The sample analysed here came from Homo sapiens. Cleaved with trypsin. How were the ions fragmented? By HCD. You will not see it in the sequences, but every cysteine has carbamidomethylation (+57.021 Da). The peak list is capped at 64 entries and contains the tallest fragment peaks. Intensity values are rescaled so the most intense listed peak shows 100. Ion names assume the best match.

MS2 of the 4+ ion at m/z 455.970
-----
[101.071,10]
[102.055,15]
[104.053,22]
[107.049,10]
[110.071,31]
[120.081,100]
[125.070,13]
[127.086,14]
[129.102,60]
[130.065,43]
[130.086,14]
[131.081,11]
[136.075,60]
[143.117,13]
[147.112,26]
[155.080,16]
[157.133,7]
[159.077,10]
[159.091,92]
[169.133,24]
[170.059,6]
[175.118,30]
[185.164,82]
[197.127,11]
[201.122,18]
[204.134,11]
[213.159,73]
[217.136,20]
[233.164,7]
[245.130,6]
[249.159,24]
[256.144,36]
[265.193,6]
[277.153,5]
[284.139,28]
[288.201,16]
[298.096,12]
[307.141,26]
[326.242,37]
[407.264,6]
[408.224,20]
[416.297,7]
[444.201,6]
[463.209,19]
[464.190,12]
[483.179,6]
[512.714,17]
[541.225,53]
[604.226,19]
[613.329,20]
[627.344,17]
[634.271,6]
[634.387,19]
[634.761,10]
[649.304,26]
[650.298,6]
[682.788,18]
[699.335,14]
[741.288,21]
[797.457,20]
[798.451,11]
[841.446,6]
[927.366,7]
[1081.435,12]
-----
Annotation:
ion	m/z
y1 +K	147.112
y2 +C	307.141
y3 +H	444.201
y4 +C	604.226
y5 +H	741.288
y6 +W	927.366
y6++	464.190
y7++ +P	512.714
y8 +G	1081.435
y8++	541.225
y10++ +PW	682.788
b2 +LV	213.159
b3 +L	326.242
y1-H2O	129.102
y1-NH3	130.086
a2	185.164
internal-GP-CO	127.086
internal-GP	155.080
internal-LM-CO	217.136
internal-LM	245.130
internal-PW-CO	256.144
internal-PW	284.139
internal-HC	298.096
imm M	104.053
imm H	110.071
imm W	159.091
ID: LVLMPWGPWHCHCK [almost certain, 99%]
Modified residues: only the fixed ones
Intensity explained: 54%
Backbone bonds with an ion: 11 of 13
Organism: Homo sapiens
Observed mass: 1819.851 Da
Residues the ladder does not order: L1-V2, P5-W6